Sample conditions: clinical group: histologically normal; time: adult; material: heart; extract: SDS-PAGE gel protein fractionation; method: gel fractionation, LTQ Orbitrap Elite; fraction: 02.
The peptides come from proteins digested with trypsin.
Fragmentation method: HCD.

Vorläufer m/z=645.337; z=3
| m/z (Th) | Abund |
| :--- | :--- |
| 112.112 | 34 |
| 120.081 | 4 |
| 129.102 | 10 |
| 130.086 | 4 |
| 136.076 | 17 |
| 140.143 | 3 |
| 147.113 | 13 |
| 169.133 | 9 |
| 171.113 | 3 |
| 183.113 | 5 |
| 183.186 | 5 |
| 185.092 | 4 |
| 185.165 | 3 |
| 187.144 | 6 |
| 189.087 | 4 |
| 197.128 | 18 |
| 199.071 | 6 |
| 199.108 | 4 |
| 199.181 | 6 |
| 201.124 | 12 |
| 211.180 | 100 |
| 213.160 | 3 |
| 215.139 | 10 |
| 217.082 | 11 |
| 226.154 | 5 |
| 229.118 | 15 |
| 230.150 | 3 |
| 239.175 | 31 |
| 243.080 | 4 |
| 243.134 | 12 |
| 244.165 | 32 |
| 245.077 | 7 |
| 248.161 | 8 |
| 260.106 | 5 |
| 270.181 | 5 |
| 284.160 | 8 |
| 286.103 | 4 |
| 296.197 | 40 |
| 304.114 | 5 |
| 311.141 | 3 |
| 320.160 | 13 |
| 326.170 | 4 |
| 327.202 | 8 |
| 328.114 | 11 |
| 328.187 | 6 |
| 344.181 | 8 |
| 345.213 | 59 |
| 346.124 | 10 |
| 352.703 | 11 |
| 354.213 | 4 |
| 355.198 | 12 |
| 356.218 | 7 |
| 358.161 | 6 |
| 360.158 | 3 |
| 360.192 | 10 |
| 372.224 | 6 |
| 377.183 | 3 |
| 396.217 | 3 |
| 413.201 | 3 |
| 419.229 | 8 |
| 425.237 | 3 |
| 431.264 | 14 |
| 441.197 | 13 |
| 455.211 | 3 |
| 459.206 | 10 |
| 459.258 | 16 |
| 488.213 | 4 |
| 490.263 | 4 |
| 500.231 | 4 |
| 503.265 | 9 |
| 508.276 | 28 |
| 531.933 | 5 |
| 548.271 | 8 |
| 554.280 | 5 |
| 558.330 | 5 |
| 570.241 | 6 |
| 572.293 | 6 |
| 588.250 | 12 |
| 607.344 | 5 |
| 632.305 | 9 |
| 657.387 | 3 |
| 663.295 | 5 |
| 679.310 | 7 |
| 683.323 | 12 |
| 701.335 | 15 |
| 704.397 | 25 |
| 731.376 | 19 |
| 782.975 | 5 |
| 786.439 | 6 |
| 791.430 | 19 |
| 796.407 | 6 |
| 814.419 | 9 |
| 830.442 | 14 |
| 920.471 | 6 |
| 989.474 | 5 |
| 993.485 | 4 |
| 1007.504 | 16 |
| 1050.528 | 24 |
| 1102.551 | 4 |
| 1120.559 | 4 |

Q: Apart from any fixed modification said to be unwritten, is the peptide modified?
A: Yes, it is modified: deamidation on N2.

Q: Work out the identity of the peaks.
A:
y1 +K 147.113
y2 +T 248.161
y3 +P 345.213
y4 +Y 508.276
y5 +V 607.344
y6 +P 704.397
y6^2 352.703
y7 +S 791.430
y7^2 396.217
y8 +E 920.471
y9 +S 1007.504
b2 +IN[Deamidated] 229.118
b3 +E 358.161
b4 +T 459.206
b5 +L 572.293
b6 +E 701.335
b7 +L 814.419
y1-18 129.102
y1-17 130.086
y2-18 230.150
y3-18 327.202
y3-17 328.187
y4-18 490.263
b4-18 441.197
b5-18 554.280
b6-18 683.323
b7-18 796.407
a2 201.124
internal SPV 284.160
internal SES-18 286.103
internal SES 304.114
internal ETL-18 326.170
internal N[Deamidated]ET-18 328.114
internal ETL 344.181
internal N[Deamidated]ET 346.124
internal LEL 356.218
internal PVY 360.192
internal ESPV 413.201
imm. Y 136.076

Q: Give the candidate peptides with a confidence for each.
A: IN[Deamidated]ETLELLSESPVYPTK [99%]

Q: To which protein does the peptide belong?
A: Titin (TTN, Q8WZ42), residues 3477 to 3493.

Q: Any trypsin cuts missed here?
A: Missed sites: 0.